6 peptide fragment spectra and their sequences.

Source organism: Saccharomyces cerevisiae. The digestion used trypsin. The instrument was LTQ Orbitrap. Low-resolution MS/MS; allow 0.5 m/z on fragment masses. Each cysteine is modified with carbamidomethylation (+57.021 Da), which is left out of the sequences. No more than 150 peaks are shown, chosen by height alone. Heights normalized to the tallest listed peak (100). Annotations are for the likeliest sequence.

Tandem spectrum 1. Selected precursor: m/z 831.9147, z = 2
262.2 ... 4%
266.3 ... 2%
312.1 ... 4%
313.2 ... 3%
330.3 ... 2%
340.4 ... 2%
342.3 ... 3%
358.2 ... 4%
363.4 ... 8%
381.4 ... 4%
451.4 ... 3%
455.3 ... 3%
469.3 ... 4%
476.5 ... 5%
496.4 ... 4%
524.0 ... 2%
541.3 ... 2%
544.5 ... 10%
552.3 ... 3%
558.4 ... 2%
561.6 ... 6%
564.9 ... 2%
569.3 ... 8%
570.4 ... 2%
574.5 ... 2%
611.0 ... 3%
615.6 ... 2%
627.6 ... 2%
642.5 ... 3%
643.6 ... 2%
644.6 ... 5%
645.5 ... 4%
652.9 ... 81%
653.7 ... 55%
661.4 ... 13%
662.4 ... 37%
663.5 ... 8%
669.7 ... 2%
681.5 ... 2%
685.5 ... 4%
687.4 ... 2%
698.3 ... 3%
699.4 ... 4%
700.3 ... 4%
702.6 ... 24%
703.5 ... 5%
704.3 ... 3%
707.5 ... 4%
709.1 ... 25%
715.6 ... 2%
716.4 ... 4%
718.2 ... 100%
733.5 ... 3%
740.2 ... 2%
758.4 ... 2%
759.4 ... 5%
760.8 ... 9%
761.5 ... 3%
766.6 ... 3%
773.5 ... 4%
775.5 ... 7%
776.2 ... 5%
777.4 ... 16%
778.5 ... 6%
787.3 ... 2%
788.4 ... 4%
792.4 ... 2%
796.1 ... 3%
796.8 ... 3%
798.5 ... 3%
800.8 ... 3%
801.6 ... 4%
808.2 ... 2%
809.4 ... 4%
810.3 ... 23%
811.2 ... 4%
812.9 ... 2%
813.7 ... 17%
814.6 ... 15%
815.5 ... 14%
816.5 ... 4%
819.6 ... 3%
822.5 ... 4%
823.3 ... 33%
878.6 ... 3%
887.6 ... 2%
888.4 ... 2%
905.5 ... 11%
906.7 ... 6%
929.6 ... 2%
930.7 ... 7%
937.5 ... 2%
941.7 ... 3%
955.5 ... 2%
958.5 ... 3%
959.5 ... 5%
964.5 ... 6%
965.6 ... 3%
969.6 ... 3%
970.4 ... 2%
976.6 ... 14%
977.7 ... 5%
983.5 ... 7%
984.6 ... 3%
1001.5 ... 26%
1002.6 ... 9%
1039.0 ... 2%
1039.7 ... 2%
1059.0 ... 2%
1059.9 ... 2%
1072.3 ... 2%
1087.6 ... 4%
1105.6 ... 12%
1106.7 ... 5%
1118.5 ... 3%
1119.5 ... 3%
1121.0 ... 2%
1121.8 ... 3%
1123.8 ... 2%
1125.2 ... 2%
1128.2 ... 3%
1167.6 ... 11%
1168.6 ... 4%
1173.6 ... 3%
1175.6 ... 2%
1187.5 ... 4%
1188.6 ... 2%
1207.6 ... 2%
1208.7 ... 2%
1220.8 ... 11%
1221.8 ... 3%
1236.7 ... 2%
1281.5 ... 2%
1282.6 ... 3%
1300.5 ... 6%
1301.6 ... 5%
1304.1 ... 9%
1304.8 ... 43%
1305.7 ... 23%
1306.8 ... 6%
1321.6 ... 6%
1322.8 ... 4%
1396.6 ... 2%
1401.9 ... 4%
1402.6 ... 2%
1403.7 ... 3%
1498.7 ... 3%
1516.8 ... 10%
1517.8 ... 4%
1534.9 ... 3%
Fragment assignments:
mz,ion
718.2,y12^2+
1304.8,y11-NH3
662.4,y5
823.3,p-H2O^2+
1001.5,b9
709.1,y12-H2O^2+
1305.7,y11-NH3 M+1
777.4,y6
976.6,y8
661.4,y11^2+
1105.6,y9
1220.8,y10
905.5,y7
1516.8,b13
544.5,y9-H2O^2+
1002.6,b9 M+1
663.5,y5 M+1
363.4,y3
983.5,b9-H2O
1321.6,y11
778.5,y6 M+1
906.7,y7 M+1
759.4,y6-H2O
1106.7,y9 M+1
977.7,y8 M+1
959.5,y8-NH3
1187.5,b10
1087.6,y9-H2O
1322.8,y11 M+1
1517.8,b13 M+1
262.2,y2
1221.8,y10 M+1
958.5,y8-H2O
1498.7,b13-H2O
984.6,b9-H2O M+1
342.3,b3
887.6,y7-H2O
758.4,b7
1188.6,b10 M+1
687.4,b6
Interpretation: IDLTDEAKDWLTDK
Est. probability: 99%
Elemental formula: C73H115N17O27; Calculated mass: 1661.8148 Da; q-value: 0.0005; Residues whose order the peaks leave open: I1-D2

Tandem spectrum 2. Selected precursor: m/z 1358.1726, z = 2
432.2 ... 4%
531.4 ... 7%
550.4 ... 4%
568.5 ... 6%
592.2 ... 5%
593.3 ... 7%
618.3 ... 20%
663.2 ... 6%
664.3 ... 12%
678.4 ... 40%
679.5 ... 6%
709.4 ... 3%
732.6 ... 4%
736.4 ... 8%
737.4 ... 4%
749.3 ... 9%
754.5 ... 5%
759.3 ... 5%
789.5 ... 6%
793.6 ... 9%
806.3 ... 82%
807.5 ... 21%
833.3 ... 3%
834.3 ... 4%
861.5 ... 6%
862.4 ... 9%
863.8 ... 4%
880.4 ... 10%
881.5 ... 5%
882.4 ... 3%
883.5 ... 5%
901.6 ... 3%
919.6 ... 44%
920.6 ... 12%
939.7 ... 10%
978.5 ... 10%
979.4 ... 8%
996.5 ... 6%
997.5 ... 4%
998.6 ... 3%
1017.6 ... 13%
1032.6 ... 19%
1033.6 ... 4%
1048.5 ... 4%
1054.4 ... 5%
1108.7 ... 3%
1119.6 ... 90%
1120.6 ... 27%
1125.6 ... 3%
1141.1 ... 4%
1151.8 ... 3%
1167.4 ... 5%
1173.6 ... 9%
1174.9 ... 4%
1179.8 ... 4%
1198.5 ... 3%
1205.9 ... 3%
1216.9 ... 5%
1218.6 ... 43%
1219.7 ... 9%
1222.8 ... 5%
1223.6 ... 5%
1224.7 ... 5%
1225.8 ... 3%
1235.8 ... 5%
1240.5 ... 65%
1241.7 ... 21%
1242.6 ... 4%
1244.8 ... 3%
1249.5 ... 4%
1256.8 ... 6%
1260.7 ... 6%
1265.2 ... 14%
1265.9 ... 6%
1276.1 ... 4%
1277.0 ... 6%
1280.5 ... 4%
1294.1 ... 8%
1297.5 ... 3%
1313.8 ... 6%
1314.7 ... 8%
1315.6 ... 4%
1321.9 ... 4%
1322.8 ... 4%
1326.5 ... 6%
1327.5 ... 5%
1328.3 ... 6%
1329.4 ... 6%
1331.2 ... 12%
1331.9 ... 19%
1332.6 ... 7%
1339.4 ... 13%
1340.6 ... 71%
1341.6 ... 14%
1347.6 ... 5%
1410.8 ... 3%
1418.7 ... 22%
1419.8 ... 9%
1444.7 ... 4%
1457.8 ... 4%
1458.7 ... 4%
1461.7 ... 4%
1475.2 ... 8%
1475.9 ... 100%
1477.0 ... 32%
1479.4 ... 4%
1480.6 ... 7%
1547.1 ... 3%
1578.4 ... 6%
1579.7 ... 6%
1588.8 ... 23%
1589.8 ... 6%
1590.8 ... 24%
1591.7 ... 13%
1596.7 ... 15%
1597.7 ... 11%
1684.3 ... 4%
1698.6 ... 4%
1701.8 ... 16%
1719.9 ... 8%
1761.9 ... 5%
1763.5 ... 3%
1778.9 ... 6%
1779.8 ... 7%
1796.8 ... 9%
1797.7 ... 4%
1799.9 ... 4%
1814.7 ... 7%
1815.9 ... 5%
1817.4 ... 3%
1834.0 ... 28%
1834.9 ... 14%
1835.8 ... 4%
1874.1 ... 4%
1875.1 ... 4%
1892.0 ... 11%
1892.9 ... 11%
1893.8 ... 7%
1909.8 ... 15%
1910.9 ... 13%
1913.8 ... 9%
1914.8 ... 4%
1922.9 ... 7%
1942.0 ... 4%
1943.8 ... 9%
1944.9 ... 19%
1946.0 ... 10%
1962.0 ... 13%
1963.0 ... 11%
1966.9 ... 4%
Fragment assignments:
mz,ion
1475.9,y14
1119.6,y10
806.3,y7
1240.5,b11
919.6,y8
1218.6,y11
1477.0,y14 M+1
1834.0,y17
1120.6,y10 M+1
1590.8,y15
1418.7,y13
1241.7,b11 M+1
807.5,y7 M+1
618.3,y5
1944.9,y18-NH3
1032.6,y9
1331.9,y12
1701.8,y16-H2O
1909.8,b18
1596.7,b15
1265.2,y24^2+
1834.9,y17 M+1
1910.9,b18 M+1
1962.0,y18
1591.7,y15 M+1
920.6,y8 M+1
1892.0,b18-H2O
1963.0,y18 M+1
1597.7,b15 M+1
1946.0,y18-NH3 M+1
978.5,b9-H2O
1419.8,y13 M+1
1796.8,b17
749.3,y6
1219.7,y11 M+1
1719.9,y16
736.4,b7-H2O
1314.7,y12-NH3
1480.6,b14-NH3
1779.8,b17-NH3
531.4,y4
996.5,b9
1313.8,y12-H2O
1778.9,b17-H2O
1223.6,b11-NH3
754.5,b7
1224.7,b11-NH3 M+1
1966.9,b19
997.5,b9 M+1
1797.7,b17 M+1
1315.6,y12-NH3 M+1
432.2,y3
1457.8,y14-H2O
1033.6,y9 M+1
1280.5,b12-NH3
1125.6,b10
1297.5,b12
Interpretation: WPGATQIQNEDGSLVSLIGMSVEQR
Est. probability: 99%
Elemental formula: C116H187N33O40S; Calculated mass: 2714.3334 Da; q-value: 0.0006; Residues whose order the peaks leave open: P2-I7, E23-R25

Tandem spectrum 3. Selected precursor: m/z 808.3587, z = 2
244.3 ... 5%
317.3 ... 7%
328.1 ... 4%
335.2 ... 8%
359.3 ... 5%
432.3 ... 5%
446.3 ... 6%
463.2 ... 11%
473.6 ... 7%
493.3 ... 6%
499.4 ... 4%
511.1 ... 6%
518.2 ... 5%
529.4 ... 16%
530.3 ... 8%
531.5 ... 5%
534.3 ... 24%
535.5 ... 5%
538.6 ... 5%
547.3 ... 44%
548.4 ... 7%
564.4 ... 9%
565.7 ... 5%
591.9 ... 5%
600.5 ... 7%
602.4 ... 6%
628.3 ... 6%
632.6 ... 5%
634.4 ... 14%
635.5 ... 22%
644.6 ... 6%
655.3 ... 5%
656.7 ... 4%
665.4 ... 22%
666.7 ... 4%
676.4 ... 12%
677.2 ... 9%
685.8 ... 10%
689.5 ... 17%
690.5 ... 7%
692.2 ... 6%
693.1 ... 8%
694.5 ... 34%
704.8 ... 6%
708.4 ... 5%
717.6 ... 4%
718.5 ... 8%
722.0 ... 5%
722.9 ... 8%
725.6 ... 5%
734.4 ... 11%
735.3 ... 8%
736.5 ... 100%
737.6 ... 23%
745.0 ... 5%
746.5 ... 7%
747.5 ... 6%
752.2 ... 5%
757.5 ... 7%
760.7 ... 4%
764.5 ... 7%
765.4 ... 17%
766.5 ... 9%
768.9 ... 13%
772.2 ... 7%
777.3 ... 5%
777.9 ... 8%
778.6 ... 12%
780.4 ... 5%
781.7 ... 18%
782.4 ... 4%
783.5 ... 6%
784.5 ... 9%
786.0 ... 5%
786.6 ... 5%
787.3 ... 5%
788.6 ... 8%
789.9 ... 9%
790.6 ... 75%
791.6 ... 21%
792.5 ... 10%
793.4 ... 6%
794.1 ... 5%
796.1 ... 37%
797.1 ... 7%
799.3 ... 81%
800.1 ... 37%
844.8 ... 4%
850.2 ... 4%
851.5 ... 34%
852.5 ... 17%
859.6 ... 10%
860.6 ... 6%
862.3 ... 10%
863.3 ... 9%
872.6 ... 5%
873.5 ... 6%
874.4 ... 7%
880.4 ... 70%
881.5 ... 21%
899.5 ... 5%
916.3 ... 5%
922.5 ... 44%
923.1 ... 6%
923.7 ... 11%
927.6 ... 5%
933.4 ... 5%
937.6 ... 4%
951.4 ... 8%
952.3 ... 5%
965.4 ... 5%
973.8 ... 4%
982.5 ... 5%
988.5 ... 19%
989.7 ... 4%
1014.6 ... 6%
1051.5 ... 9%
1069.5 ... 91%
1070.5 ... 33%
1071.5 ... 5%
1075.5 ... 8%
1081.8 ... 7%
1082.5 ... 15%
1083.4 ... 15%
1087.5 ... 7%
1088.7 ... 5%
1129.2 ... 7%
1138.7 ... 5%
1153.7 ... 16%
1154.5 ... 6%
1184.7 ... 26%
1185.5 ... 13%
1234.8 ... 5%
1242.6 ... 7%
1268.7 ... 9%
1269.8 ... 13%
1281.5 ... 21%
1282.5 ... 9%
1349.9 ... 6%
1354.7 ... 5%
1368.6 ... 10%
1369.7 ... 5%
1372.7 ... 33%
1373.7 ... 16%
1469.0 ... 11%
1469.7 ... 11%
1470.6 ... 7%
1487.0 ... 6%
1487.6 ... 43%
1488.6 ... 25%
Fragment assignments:
mz,ion
736.5,y7
1069.5,y10
799.3,p-H2O^2+
880.4,b8
547.3,b5
922.5,y9
1487.6,y14
694.5,b6
851.5,y8
1070.5,y10 M+1
1372.7,y13
1184.7,y11
1488.6,y14 M+1
534.3,y5
737.6,y7 M+1
665.4,y6
1281.5,b12
881.5,b8 M+1
765.4,b7
852.5,y8 M+1
1153.7,b11
529.4,b5-H2O
1373.7,y13 M+1
1082.5,b10
1185.5,y11 M+1
676.4,b6-H2O
463.2,y4
1469.7,b14
1368.6,b13
862.3,b8-H2O
766.5,b7 M+1
1282.5,b12 M+1
1051.5,y10-H2O
718.5,y7-H2O
335.2,y3
951.4,b9
317.3,y3-H2O
548.4,b5 M+1
446.3,y4-NH3
1154.5,b11 M+1
244.3,b2
432.3,b4
1354.7,y13-H2O
952.3,b9 M+1
933.4,b9-H2O
1369.7,b13 M+1
Interpretation: KDGMDFADAMAQSTK
Est. probability: 99%
Elemental formula: C66H106N18O25S2; Calculated mass: 1614.7018 Da; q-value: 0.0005; Residues whose order the peaks leave open: G3-M4

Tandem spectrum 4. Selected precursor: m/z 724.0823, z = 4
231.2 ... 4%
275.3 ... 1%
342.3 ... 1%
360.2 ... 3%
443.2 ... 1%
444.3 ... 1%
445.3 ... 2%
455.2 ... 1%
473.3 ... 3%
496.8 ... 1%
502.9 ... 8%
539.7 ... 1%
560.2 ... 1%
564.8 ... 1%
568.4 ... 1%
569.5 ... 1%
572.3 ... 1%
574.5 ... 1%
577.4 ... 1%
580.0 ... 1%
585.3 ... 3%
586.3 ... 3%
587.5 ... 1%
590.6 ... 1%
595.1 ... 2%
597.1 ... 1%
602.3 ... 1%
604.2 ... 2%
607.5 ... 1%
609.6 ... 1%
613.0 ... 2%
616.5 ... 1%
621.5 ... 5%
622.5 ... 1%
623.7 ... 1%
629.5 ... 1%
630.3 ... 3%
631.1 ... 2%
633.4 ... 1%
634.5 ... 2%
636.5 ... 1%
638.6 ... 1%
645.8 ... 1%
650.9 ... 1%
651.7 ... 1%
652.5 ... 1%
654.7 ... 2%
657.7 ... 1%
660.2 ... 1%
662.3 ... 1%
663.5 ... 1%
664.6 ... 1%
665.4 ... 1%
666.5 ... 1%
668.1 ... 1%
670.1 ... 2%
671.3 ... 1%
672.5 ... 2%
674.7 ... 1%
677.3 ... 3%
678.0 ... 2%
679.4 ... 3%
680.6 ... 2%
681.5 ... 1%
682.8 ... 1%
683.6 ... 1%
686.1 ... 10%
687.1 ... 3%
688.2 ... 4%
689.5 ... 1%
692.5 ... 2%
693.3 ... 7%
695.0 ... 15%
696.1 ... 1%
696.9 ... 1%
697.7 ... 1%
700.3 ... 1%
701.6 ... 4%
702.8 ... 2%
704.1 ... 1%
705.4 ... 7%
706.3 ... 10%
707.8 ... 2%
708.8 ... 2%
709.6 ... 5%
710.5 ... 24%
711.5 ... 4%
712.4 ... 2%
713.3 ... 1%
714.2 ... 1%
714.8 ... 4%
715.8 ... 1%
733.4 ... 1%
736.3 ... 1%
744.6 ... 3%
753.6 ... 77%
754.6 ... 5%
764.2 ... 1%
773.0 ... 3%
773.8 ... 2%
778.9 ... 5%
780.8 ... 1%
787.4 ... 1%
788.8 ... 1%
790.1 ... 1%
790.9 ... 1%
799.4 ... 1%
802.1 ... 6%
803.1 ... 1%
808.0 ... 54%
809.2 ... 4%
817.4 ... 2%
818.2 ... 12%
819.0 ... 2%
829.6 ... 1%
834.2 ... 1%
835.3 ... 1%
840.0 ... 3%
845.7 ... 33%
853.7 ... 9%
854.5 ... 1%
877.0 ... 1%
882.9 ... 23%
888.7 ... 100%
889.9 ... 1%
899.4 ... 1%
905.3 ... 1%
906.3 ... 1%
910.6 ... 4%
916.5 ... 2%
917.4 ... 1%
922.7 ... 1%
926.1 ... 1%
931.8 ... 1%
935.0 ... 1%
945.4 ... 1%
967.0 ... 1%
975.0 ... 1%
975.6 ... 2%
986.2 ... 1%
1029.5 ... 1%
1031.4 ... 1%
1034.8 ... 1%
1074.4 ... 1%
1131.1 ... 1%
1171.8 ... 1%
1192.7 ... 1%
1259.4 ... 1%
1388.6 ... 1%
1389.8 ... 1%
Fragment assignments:
mz,ion
888.7,y24^3+
753.6,y14^2+
808.0,y22^3+
845.7,y23^3+
882.9,y24-H2O^3+ or y24-NH3^3+
695.0,b12^2+
818.2,y15^2+
686.1,b12-H2O^2+
853.7,y16^2+
778.9,y21^3+
231.2,b2
688.2,b6
630.3,b11^2+
360.2,b3
595.1,b10^2+
Interpretation: TEEISQEKENAEPTDSAEATEAEEKK
Est. probability: 99%
Elemental formula: C117H189N31O54; Calculated mass: 2892.2996 Da; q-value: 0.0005; Residues whose order the peaks leave open: T1-E2, E7-N10, P13-K26

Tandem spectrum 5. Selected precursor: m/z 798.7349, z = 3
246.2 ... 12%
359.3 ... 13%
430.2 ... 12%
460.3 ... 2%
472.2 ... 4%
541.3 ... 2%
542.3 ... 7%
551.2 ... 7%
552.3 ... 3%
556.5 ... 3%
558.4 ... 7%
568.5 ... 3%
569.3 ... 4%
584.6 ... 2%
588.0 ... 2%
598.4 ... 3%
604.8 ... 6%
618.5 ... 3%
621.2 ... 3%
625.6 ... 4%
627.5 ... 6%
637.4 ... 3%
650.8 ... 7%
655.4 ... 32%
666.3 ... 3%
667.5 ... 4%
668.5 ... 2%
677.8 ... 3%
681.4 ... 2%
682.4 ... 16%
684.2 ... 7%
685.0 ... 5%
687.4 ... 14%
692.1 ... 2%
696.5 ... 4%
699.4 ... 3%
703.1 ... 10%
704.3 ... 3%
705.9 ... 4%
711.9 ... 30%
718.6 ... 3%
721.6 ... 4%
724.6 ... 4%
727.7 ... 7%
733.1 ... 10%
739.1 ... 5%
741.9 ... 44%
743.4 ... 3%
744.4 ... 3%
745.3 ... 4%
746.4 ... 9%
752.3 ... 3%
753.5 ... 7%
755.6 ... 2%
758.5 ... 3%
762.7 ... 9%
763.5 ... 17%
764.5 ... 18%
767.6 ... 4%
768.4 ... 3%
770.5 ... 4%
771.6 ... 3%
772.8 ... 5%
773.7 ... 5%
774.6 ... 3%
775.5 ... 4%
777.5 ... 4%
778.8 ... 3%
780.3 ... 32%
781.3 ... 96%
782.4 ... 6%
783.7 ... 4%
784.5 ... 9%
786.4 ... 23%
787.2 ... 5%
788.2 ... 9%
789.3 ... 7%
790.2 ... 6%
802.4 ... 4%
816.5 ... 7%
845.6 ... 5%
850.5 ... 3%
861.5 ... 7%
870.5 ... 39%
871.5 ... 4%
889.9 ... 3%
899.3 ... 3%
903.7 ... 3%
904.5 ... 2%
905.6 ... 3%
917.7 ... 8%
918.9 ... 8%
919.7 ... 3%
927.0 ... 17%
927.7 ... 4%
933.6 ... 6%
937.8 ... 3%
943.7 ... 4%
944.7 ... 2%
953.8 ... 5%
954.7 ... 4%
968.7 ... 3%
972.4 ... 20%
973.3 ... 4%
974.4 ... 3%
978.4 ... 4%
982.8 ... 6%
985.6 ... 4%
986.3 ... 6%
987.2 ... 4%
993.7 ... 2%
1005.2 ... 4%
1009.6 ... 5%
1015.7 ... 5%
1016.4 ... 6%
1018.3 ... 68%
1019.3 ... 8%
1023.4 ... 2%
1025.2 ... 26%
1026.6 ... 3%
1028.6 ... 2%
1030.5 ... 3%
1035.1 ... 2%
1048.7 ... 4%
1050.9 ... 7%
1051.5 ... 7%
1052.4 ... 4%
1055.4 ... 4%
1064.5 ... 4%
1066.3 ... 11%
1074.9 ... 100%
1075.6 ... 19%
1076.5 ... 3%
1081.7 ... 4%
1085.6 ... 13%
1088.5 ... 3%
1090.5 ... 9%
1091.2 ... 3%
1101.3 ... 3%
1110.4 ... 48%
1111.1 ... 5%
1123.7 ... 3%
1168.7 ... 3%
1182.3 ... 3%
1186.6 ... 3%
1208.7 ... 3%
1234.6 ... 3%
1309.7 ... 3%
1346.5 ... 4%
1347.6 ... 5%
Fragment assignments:
mz,ion
1074.9,b19^2+
781.3,b14-H2O^2+ or b14-NH3^2+
1018.3,b18^2+
1110.4,b20^2+
870.5,y15^2+
655.4,b6 or y11^2+
711.9,y12^2+
1025.2,y18^2+
927.0,y16^2+
687.4,y6
359.3,y3
1085.6,b10
246.2,y2
430.2,y4
1066.3,b19-H2O^2+
1090.5,y19^2+
784.5,b7-H2O
918.9,b16^2+
542.3,b5
816.5,y7
558.4,y5
802.4,b7
637.4,b6-H2O
1309.7,y11
1030.5,y9-H2O
Interpretation: VDMPVIFGLLTCMTEEQALAR
Est. probability: 99%
Elemental formula: C104H172N26O32S3; Calculated mass: 2393.1793 Da; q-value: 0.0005; Residues whose order the peaks leave open: V1-D2, P4-V5, G8-L9, T11-T14

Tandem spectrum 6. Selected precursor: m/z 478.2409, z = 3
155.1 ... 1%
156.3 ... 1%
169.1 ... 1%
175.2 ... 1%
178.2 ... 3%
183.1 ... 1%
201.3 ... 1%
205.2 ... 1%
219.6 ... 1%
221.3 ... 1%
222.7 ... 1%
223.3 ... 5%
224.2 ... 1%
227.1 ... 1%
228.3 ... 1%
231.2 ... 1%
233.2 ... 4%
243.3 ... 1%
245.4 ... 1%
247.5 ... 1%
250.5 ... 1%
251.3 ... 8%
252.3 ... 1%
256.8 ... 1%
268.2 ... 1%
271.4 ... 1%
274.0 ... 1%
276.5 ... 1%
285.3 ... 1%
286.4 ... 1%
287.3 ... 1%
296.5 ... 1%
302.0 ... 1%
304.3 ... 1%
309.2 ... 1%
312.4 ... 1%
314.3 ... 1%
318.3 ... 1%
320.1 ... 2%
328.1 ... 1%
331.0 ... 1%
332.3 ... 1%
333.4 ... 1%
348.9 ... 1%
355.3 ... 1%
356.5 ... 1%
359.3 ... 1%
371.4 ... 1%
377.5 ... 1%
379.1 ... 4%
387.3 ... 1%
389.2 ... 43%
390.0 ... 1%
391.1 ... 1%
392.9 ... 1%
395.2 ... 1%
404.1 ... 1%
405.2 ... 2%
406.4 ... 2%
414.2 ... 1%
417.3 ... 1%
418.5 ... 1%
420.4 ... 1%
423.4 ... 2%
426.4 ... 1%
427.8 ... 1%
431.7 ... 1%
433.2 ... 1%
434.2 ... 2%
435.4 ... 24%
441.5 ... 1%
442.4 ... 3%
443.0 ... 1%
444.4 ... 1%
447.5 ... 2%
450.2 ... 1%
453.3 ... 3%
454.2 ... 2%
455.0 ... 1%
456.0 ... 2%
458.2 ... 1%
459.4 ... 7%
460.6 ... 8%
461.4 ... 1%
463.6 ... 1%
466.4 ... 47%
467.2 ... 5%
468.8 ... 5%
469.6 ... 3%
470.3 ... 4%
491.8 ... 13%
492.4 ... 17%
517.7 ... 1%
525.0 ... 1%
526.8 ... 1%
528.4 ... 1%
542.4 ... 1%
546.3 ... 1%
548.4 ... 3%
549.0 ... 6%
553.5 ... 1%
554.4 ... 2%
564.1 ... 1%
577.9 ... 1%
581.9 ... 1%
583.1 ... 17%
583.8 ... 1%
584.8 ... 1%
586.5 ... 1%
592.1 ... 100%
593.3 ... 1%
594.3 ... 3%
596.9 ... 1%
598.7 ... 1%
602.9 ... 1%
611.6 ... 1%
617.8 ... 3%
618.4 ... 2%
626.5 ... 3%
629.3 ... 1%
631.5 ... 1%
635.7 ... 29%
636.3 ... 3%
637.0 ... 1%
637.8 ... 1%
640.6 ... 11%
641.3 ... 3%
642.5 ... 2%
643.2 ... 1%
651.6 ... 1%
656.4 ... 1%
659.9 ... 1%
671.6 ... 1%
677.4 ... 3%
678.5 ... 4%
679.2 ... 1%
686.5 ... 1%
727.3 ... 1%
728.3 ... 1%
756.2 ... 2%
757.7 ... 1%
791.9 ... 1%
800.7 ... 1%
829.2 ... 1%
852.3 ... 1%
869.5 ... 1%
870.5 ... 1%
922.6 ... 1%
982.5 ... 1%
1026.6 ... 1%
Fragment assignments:
mz,ion
592.1,y10^2+
389.2,y10-H2O^3+
635.7,y11^2+
435.4,y7^2+
583.1,y10-H2O^2+
491.8,y8^2+
251.3,b2
233.2,b2-H2O
548.4,y9^2+
677.4,b6
320.1,b3-H2O
Interpretation: YSSIIIDEAHER
Est. probability: 99%
Elemental formula: C62H97N17O22; Calculated mass: 1431.6994 Da; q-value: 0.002; Residues whose order the peaks leave open: D7-R12